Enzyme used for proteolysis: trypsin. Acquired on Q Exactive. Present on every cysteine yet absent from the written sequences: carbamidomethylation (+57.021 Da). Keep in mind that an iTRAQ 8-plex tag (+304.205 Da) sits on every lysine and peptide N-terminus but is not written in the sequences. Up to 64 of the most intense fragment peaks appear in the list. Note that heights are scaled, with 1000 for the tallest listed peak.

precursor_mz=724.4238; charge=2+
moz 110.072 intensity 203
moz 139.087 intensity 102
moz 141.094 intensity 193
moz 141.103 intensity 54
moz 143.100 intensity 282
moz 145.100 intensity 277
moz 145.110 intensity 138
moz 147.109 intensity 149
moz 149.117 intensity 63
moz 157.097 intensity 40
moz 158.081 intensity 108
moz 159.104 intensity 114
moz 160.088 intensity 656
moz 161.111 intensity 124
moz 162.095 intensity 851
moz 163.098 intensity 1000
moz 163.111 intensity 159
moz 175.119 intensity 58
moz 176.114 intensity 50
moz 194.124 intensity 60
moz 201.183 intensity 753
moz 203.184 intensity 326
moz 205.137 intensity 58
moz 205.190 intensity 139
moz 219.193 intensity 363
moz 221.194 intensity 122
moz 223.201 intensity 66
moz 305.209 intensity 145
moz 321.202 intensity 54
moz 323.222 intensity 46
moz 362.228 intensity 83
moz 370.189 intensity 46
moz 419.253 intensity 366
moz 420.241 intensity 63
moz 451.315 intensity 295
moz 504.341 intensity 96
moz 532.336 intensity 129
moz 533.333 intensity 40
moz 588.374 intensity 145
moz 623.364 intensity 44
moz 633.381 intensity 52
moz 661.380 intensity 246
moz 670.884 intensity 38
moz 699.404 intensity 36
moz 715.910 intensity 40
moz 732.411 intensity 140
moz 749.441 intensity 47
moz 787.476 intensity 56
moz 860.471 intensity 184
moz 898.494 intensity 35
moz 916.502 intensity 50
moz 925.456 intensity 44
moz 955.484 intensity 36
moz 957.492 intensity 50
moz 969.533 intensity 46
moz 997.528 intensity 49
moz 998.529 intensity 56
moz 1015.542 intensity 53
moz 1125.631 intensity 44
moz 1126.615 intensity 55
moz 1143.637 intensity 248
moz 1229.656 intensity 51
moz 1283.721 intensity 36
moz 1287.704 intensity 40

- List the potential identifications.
  NLEAQHK
P(correct): 0.99
Next best: none

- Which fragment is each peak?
  419.253 b(1)
451.315 y(1)
661.380 b(3)
110.072 imm(H)
860.471 b(5)
305.209 whole tag
588.374 y(2)
732.411 b(4)
532.336 b(2)
504.341 a(2)
787.476 y(4)
998.529 b(6) isotope
633.381 a(3)
916.502 y(5)
997.528 b(6)
969.533 a(6)
715.910 precursor-17^2
699.404 y(3)-17
898.494 y(5)-18

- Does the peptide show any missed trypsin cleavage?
  Zero missed sites.

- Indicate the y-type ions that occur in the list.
  y1, y2, y4 and y5.